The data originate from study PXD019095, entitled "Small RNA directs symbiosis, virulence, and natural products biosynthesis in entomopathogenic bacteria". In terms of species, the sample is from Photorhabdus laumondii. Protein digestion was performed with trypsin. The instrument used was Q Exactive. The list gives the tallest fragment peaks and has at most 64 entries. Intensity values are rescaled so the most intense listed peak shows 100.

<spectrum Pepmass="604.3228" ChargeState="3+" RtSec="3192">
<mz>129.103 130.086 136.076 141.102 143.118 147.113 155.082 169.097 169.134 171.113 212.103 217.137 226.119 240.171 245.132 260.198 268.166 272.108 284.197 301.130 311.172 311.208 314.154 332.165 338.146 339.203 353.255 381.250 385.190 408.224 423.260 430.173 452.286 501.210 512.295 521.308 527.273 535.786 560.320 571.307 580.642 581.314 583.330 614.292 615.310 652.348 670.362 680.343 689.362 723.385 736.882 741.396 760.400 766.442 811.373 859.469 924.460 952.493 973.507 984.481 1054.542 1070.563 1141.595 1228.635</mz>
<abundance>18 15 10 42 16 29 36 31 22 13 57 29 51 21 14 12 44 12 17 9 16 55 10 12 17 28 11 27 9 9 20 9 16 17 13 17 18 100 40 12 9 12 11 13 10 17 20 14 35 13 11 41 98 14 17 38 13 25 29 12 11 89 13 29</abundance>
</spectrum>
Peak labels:
ion	m/z
y1-H2O	129.103
y1-NH3	130.086
immonium Y	136.076
a2	141.102
int. GI-CO	143.118
y1	147.113
int. PG	155.082
b2	169.097
int. GI	171.113
int. PN	212.103
int. LM-CO	217.137
b3	226.119
int. LM	245.132
y2	260.198
int. PGI	268.166
int. GIL	284.197
int. HY	301.130
int. PNV	311.172
a4	311.208
int. LMS-H2O	314.154
int. LMS	332.165
int. AEH	338.146
b4	339.203
int. PGIL	381.250
y3	423.260
int. EHY	430.173
b5	452.286
int. AEHY	501.210
int. PGILM	512.295
y9-NH3²⁺	527.273
y9²⁺	535.786
y4	560.320
y10²⁺	571.307
y16³⁺	580.642
b6	583.330
b7-H2O	652.348
b7	670.362
y12²⁺	680.343
y5	689.362
b8-H2O	723.385
y13²⁺	736.882
b8	741.396
y6	760.400
y7	859.469
b10	952.493
y8	973.507
y9	1070.563
y10	1141.595
y11	1228.635
Proposed sequence: APGILMSAPNVAEHYLK, high
Formula: C82H131N21O23S
Explained intensity: 87%
Bonds covered: 16 of 16
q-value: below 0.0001
From protein: 4-hydroxy-2-oxoheptanedioate aldolase (hpaI, A0A6L9JG03)
Protein positions: 211-227
Species: Photorhabdus laumondii
Residues the ladder does not order: none